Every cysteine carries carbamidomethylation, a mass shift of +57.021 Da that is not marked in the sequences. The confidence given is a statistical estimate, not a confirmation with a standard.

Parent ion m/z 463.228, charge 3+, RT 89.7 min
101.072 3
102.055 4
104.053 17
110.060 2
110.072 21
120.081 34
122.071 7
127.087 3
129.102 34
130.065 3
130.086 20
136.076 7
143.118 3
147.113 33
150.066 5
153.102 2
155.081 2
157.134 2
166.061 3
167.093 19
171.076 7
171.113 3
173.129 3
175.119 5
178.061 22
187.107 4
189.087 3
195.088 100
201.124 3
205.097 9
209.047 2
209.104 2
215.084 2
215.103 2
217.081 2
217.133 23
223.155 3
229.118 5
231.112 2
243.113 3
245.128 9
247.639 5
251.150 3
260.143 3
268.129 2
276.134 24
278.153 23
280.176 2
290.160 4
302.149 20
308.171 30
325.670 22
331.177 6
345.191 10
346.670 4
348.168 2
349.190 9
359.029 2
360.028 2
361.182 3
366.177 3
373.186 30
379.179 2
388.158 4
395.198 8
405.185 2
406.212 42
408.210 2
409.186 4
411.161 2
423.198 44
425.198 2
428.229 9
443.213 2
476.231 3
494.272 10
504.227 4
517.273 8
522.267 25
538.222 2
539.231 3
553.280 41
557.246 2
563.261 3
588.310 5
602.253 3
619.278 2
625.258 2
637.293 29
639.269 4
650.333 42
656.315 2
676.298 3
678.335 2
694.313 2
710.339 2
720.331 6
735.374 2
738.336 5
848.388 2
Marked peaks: {"147.113": "y1 +K", "278.153": "y2 +M", "349.190": "y3 +A", "406.212": "y4 +G", "553.280": "y5 +F", "650.333": "y6 +P", "325.670": "y6(2+)", "195.088": "b2 +GH", "308.171": "b3 +I", "423.198": "b4 +D", "522.267": "b5 +V", "637.293": "b6 +D", "738.336": "b7 +T", "129.102": "y1-H2O", "130.086": "y1-NH3", "260.143": "y2-H2O", "331.177": "y3-H2O", "425.198": "y8-NH3(2+)", "290.160": "b3-H2O", "405.185": "b4-H2O", "619.278": "b6-H2O", "720.331": "b7-H2O", "167.093": "a2", "280.176": "a3", "494.272": "a5", "187.107": "int DV-CO", "189.087": "int DT-CO", "201.124": "int ID-CO", "205.097": "int FG", "215.103": "int DV", "217.081": "int DT", "217.133": "int PF-CO", "223.155": "int HI-CO", "229.118": "int ID", "245.128": "int PF", "251.150": "int HI", "276.134": "int FGA", "302.149": "int PFG", "366.177": "int HID", "373.186": "int PFGA", "443.213": "int IDVD", "504.227": "int PFGAM", "104.053": "imm. M", "110.072": "imm. H", "120.081": "imm. F"}
Best hit: GHIDVDTPFGAMK (prob. 0.99)
Formula: C61H94N16O19S
Monoisotopic mass: 1386.6602 Da
Matched intensity: 79%
Bonds covered: 11 of 12
Measured neutral mass: 1386.662 Da

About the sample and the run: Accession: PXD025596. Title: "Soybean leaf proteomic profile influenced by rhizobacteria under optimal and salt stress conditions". Organism: Glycine max. Recorded for this sample: material: leaf; setting: growth chamber, vermiculite; time: 28 days after planting. Peptides were generated by digestion with trypsin. Recorded on Q Exactive HF.